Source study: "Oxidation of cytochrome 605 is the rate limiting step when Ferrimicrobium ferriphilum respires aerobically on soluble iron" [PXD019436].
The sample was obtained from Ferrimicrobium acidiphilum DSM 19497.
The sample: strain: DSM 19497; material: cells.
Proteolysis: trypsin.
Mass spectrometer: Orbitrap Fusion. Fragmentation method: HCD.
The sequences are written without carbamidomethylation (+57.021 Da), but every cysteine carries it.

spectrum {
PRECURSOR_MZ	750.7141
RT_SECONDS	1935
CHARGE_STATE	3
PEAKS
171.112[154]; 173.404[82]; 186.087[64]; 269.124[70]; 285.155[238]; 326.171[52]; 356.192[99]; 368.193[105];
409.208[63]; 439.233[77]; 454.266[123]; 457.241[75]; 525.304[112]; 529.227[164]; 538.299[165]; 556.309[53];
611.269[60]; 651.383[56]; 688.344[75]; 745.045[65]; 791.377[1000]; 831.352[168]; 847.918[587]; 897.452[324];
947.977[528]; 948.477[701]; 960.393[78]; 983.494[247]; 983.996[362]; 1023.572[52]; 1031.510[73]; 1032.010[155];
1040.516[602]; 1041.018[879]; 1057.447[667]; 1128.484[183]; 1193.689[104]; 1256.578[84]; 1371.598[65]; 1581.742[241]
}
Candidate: AVNATVLPLDKAPEGYSDFDK
Assignment confidence: 99%
Alternatives: none close
Modified residues: none
Formula: C101H156N24O34
Calculated mass: 2249.1216 Da
Precursor error: -0.5 ppm
Explained intensity: 96%
Backbone bonds with an ion: 14 of 20
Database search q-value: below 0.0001
Protein match: Glutathione-independent formaldehyde dehydrogenase (fdhA, A0A0D8FW21)
Position in protein: 369-389
Observed mass: 2249.120 Da
Ion assignments:
m/z 171.11: b2
m/z 186.09: NA internal
m/z 285.16: b3
m/z 326.17: PLD internal
m/z 356.19: b4
m/z 409.21: y3
m/z 439.23: b5-H2O
m/z 454.27: PLDK internal
m/z 457.24: b5
m/z 525.30: PLDKA internal
m/z 529.23: y9 2+
m/z 538.30: b6-H2O
m/z 556.31: b6
m/z 611.27: y5
m/z 651.38: b7-H2O
m/z 745.05: parent-NH3 3+
m/z 791.38: y14 2+
m/z 831.35: y7
m/z 847.92: y15 2+
m/z 897.45: y16 2+
m/z 947.98: y17 2+
m/z 948.48: y17 2+ isotope
m/z 960.39: y8
m/z 983.49: y18 2+
m/z 984.00: y18 2+ isotope
m/z 1031.51: y19-H2O 2+
m/z 1032.01: y19-NH3 2+
m/z 1040.52: y19 2+
m/z 1041.02: y19 2+ isotope
m/z 1057.45: y9
m/z 1128.48: y10
m/z 1193.69: b12
m/z 1256.58: y11
m/z 1371.60: y12
m/z 1581.74: y14